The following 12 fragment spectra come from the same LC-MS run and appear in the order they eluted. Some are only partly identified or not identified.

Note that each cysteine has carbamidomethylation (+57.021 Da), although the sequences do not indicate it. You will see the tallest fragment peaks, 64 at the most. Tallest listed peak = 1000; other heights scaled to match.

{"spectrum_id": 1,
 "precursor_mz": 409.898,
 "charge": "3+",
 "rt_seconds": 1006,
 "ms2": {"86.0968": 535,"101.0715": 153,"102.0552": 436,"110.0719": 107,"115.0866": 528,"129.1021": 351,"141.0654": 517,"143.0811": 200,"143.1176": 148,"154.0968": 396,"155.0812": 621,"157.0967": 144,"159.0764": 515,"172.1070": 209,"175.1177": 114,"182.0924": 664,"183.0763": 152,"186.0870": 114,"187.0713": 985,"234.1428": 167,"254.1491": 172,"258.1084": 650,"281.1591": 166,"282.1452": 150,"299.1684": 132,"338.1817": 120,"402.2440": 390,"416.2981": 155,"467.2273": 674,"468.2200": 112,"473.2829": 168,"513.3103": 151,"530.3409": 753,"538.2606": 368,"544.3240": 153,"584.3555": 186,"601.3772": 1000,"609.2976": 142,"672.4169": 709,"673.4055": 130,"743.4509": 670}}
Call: QAVGEAAANIRK
Confidence: 0.99
Explained peaks: 86.10: L/I immonium | 101.07: a1 | 102.06: E immonium | 115.09: AA-CO internal | 129.10: y1-H2O | 143.08: AA internal | 157.10: VG internal | 159.08: GE-CO internal | 172.11: a2 | 182.09: b2-H2O | 183.08: b2-NH3 | 186.09: AN internal | 187.07: GE internal | 258.11: GEA internal | 281.16: b3-H2O | 282.15: b3-NH3 | 299.17: b3 | 338.18: b4-H2O | 416.30: y3 | 467.23: b5-H2O | 513.31: y4-NH3 | 530.34: y4 | 538.26: b6-H2O | 584.36: y5-NH3 | 601.38: y5 | 609.30: b7-H2O | 672.42: y6 | 743.45: y7

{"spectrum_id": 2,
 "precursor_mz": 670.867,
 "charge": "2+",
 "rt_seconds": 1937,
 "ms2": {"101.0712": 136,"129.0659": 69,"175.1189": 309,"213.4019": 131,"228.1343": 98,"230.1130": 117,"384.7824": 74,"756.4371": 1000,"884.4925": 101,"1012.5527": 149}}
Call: AGVTGAQPSVQAVR
Confidence: 0.90
Explained peaks: 101.07: a2 | 129.07: b2 | 175.12: y1 | 228.13: b3 | 230.11: TGA internal | 756.44: y7 | 884.49: y8 | 1012.55: y10

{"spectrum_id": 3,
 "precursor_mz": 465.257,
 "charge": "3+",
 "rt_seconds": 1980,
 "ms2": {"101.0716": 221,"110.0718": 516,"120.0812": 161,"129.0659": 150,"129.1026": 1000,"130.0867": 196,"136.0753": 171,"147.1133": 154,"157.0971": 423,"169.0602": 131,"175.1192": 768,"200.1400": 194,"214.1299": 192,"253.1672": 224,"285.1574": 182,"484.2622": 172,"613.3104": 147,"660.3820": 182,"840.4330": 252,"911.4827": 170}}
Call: VGVQVAGAVETAHR
Confidence: 0.90
Explained peaks: 101.07: Q immonium | 110.07: H immonium | 129.07: AG internal | 129.10: a2 | 157.10: b2 | 175.12: y1 | 285.16: GVQ internal | 484.26: y4 | 613.31: y5 | 840.43: y8

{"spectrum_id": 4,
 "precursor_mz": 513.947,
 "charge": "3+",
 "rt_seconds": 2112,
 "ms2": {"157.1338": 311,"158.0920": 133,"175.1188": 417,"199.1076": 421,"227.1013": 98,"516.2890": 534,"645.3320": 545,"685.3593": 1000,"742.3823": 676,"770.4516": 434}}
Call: VRDTGVGLPEGQVGR
Confidence: 0.90
Explained peaks: 158.09: y1-NH3 | 175.12: y1 | 199.11: PE-CO internal | 227.10: PE internal | 516.29: y5 | 645.33: y6 | 685.36: b7 | 742.38: y7

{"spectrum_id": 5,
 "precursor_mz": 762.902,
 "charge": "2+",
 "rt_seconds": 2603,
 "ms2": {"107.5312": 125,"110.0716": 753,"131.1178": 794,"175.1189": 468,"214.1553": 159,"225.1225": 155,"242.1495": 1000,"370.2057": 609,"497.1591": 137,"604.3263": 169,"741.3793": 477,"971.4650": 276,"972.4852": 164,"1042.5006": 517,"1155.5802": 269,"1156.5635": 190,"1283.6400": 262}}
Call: LQQLATEHLMGARG
Confidence: 0.90
Explained peaks: 110.07: H immonium | 214.16: a2 | 225.12: b2-NH3 | 242.15: b2 | 370.21: b3 | 604.33: y6 | 741.38: y7 | 971.47: y9 | 1042.50: y10 | 1155.58: y11 | 1283.64: y12

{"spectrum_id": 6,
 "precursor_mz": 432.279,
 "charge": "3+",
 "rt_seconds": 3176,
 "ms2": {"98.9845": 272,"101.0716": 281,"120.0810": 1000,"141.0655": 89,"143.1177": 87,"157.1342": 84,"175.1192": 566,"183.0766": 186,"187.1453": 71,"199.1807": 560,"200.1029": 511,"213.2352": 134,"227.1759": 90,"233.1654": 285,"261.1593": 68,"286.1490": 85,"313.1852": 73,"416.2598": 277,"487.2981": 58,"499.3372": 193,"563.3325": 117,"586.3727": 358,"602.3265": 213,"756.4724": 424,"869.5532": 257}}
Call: ILAQLGISPVKR
Confidence: 0.99
Explained peaks: 101.07: Q immonium | 175.12: y1 | 199.18: a2 | 227.18: b2 | 313.19: LAQ internal | 499.34: y4 | 586.37: y5 | 756.47: y7 | 869.55: y8

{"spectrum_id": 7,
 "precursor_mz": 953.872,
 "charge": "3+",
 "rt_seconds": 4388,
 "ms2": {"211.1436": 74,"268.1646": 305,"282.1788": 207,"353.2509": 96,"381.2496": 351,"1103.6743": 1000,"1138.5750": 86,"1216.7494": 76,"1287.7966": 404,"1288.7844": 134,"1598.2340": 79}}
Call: IPAVIYGHGTEPTHVALPGHQVALLIR
Confidence: 0.90
Explained peaks: 211.14: b2 | 268.16: PAV internal | 282.18: b3 | 353.25: a4 | 381.25: b4 | 1103.67: y10 | 1138.58: b11 | 1216.75: y11 | 1287.80: y12

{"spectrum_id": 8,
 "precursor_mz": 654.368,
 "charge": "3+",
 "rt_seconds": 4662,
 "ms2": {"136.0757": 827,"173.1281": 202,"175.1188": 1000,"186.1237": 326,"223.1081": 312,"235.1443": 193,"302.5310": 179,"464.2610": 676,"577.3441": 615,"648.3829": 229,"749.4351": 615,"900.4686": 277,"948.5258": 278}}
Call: KALITGGDSGIGAATAIAFAR
Confidence: 0.90
Explained peaks: 175.12: y1 | 464.26: y4 | 577.34: y5 | 648.38: y6 | 749.44: y7 | 948.53: y10

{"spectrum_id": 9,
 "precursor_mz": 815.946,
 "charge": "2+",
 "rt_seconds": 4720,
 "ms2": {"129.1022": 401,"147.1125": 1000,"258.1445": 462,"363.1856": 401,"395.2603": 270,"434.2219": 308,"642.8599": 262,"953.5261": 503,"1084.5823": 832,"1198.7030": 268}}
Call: VLRAEEAIAMIASEK
Confidence: 0.90
Explained peaks: 129.10: y1-H2O | 147.11: y1 | 258.14: y2-H2O | 363.19: y3 | 434.22: y4 | 953.53: b9 | 1084.58: b10

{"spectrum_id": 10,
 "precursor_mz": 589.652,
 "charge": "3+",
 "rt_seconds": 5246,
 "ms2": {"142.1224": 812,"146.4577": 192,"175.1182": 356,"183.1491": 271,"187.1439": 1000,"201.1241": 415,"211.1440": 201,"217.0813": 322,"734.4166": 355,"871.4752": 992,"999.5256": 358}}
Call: ITDLDPLQHGLIFER
Confidence: 0.90
Explained peaks: 175.12: y1 | 183.15: PL-CO internal | 187.14: a2 | 211.14: PL internal | 217.08: TD internal | 734.42: y6 | 871.48: y7 | 999.53: y8

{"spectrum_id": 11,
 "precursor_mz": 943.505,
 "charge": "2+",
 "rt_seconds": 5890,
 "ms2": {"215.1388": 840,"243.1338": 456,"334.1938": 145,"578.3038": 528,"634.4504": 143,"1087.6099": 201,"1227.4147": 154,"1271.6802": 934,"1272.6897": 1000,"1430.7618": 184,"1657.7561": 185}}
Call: EILTGTPSPLLADFNAAR
Confidence: 0.60
Explained peaks: 215.14: a2 | 243.13: b2 | 578.30: y5 | 1087.61: y10 | 1271.68: y12 | 1272.69: y12 isotope

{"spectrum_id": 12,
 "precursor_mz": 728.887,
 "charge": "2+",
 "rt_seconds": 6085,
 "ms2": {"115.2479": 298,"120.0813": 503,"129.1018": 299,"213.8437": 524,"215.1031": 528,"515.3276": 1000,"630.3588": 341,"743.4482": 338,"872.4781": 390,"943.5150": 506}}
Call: VDADLAELDGILGR
Confidence: 0.90
Explained peaks: 215.10: b2 | 515.33: y5 | 630.36: y6 | 743.45: y7 | 872.48: y8 | 943.52: y9

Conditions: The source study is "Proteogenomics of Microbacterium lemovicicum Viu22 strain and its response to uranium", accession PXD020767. Biological source: Microbacterium sp. LEw-1055. Conditions of this sample: strain: Viu22. The peptides result from digestion with trypsin. Measured on Q Exactive HF.